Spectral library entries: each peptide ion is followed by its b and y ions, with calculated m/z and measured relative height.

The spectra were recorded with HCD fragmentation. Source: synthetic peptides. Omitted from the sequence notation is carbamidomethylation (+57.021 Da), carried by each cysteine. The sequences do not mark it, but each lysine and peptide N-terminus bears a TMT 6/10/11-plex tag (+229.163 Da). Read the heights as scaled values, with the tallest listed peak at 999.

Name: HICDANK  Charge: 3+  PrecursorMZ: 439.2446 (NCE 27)
```text
281.182 20 "y3^2"
320.676 230 "b3^2"
367.229 330 "b1"
376.276 270 "y1"
378.189 999 "b4^2"
413.708 220 "b5^2"
418.710 70 "y5^2"
470.729 40 "b6^2"
480.313 340 "b2"
490.319 539 "y2"
561.356 240 "y3"
640.344 50 "b3"
676.383 260 "y4"
755.371 90 "b4"
826.408 50 "b5"
836.413 30 "y5"
```

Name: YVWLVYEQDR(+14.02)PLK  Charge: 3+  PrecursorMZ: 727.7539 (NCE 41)
```text
293.710 70 "y3^2"
376.276 569 "y1"
378.768 310 "y4^2"
393.234 999 "b1"
489.360 200 "y2"
492.302 699 "b2"
500.311 70 "y6^2"
586.413 799 "y3"
646.364 40 "y8^2"
678.381 460 "b3"
695.898 30 "y9^2"
752.440 70 "y10^2"
756.529 110 "y4"
791.465 440 "b4"
845.480 60 "y11^2"
890.534 230 "b5"
999.615 50 "y6"
1053.597 50 "b6"
1291.721 70 "y8"
1390.789 80 "y9"
1503.873 40 "y10"
```

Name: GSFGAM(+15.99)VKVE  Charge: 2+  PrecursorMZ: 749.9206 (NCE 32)
```text
374.224 333 "b2"
604.387 666 "y3"
626.860 999 "b8^2"
676.394 999 "b9^2"
```

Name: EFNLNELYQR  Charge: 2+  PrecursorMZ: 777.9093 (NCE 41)
```text
175.119 849 "y1"
303.178 130 "y2"
359.213 749 "b1"
466.241 150 "y3"
506.281 410 "b2"
579.325 390 "y4"
620.324 999 "b3"
708.367 100 "y5"
733.408 599 "b4"
822.410 130 "y6"
847.451 549 "b5"
935.495 140 "y7"
976.494 729 "b6"
1049.537 140 "y8"
1089.578 160 "b7"
1196.606 270 "y9"
1252.641 20 "b8"
1380.700 80 "b9"
```

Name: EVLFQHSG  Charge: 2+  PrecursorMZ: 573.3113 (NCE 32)
```text
163.071 30 "y2"
300.130 270 "y3"
359.213 220 "b1"
428.189 10 "y4"
458.281 470 "b2"
492.279 80 "b6^2"
535.795 70 "b7^2"
571.365 999 "b3"
```

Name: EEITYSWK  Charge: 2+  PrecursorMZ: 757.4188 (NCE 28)
```text
359.213 669 "b1"
376.276 769 "y1"
488.255 999 "b2"
562.355 380 "y2"
601.339 669 "b3"
649.387 559 "y3"
702.387 410 "b4"
812.450 280 "y4"
865.450 220 "b5"
913.498 390 "y5"
952.482 150 "b6"
1026.582 200 "y6"
1138.562 50 "b7"
1155.625 140 "y7"
```

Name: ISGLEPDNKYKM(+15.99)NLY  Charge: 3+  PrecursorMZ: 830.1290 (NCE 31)
```text
343.254 705 "b1"
430.286 176 "b2"
487.308 176 "b3"
600.392 294 "b4"
706.911 294 "b9^2"
717.415 59 "y7^2"
729.434 940 "b5"
774.436 999 "y8^2"
788.443 118 "b10^2"
880.476 294 "y10^2"
913.501 118 "y5"
941.514 646 "b7"
967.072 59 "b11^2"
1055.557 118 "b8"
1073.566 118 "y14^2"
```

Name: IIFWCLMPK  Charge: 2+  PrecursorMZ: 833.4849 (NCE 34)
```text
343.254 470 "b1"
376.276 80 "y1"
456.338 410 "b2"
473.328 999 "y2"
603.407 310 "b3"
604.369 210 "y3"
717.453 100 "y4"
789.486 130 "b4"
877.484 180 "y5"
949.517 160 "b5"
1062.601 200 "b6"
1063.563 210 "y6"
1193.641 200 "b7"
1210.631 170 "y7"
1323.715 110 "y8"
```

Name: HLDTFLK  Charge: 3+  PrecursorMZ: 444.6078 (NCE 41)
```text
184.118 130 "b1^2"
240.660 40 "b2^2"
298.174 450 "b3^2"
348.698 40 "b4^2"
367.229 999 "b1"
376.276 859 "y1"
480.313 160 "b2"
489.360 579 "y2"
595.340 500 "b3"
636.428 100 "y3"
696.388 100 "b4"
737.476 30 "y4"
```

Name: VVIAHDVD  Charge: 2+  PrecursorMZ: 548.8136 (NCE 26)
```text
375.247 110 "b5^2"
428.307 20 "b2"
432.761 999 "b6^2"
482.295 350 "b7^2"
485.199 40 "y4"
541.391 50 "b3"
556.236 20 "y5"
612.428 190 "b4"
749.487 40 "b5"
864.514 10 "b6"
```